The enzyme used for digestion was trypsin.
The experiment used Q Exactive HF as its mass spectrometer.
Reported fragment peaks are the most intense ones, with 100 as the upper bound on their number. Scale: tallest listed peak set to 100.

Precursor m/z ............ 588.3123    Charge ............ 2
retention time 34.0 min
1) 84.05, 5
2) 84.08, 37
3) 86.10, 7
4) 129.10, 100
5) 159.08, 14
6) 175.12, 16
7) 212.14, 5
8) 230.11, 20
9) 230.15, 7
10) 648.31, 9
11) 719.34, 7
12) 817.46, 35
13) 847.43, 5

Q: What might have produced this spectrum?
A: SAAVKAPGFGDR
Match confidence: secure, 99%

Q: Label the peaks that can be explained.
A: [(84.08, "Imm-K-NH3"), (230.11, "b(3)"), (175.12, "y(1)"), (159.08, "b(2)"), (648.31, "y(6)"), (719.34, "y(7)"), (847.43, "y(8)")]

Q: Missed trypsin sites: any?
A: Uncut after K5; total 1.

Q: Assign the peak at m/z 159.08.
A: Ion: b(2). m/z: 159.08. Corresponds to the first 2 residues (SA), charge 1+.

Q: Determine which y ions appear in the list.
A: y1, y6, y7 and y8.